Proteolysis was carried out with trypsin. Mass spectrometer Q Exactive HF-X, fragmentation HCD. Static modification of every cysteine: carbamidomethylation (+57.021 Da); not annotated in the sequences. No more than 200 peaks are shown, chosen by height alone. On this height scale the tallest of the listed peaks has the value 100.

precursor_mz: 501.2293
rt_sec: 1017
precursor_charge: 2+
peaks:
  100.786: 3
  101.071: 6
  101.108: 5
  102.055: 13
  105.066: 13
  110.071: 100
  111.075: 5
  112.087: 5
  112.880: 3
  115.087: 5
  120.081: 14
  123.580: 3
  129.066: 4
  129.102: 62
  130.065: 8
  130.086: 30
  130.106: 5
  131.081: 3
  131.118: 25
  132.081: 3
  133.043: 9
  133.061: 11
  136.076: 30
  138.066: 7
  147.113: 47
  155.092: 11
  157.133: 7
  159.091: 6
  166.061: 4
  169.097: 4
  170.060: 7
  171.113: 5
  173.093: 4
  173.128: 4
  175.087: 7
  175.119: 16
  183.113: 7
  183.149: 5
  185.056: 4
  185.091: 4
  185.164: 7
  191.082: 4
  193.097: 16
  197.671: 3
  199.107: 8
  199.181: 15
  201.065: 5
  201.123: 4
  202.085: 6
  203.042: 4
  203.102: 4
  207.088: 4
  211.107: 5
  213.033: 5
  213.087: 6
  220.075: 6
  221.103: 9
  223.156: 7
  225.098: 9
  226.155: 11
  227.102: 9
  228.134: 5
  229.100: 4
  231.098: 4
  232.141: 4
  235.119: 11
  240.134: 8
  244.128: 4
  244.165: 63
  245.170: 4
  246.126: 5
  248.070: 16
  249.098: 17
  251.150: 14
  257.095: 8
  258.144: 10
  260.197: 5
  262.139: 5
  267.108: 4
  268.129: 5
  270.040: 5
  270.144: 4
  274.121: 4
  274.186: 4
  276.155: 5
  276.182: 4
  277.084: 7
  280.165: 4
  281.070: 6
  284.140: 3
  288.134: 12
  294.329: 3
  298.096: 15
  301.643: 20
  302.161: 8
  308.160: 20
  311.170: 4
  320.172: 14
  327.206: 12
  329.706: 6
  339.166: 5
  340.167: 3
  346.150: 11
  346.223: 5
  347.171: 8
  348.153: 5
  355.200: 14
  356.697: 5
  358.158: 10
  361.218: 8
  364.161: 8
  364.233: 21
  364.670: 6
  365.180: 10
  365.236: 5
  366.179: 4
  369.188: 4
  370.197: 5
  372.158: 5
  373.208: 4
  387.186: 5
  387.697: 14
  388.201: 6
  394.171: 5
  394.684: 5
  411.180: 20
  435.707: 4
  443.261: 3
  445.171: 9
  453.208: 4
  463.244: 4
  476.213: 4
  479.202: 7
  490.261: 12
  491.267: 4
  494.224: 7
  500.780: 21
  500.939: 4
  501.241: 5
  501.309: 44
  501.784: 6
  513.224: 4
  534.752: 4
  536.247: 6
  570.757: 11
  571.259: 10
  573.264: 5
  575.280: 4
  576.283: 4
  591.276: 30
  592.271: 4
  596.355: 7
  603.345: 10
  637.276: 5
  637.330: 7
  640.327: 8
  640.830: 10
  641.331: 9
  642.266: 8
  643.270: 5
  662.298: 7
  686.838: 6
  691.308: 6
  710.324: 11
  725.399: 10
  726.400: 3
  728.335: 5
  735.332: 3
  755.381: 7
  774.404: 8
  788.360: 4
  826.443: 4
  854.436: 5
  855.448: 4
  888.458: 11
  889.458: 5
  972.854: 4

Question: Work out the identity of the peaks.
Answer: [(101.108, "imm K"), (102.055, "imm E"), (110.071, "imm H"), (111.075, "imm H 13C"), (129.102, "y1-H2O"), (130.086, "y1-NH3"), (130.106, "y1-H2O 13C"), (133.043, "imm C(cam)"), (147.113, "y1"), (159.091, "imm W"), (246.126, "a2"), (274.121, "b2"), (346.150, "HPE-H2O internal"), (347.171, "y2-H2O"), (348.153, "y2-NH3"), (364.161, "HPE internal"), (364.670, "y5²⁺"), (365.180, "y2"), (411.180, "b3"), (445.171, "PEW[+31.9898] internal"), (476.213, "y3-H2O"), (494.224, "y3"), (573.264, "y4-H2O"), (591.276, "y4"), (637.276, "b5"), (710.324, "y5-H2O"), (728.335, "y5")]

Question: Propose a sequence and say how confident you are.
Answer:
#1 LCHPEW[+31.9898]K - strong, 90%

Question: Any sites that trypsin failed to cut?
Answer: Zero missed sites.

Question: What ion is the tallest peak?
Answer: That peak, m/z 110.071, is imm H: the immonium ion of histidine.

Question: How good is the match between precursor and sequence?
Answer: The theoretical m/z is 501.2291, which gives an error of +0.4 ppm.

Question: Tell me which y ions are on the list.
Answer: y1, y2, y3, y4 and y5.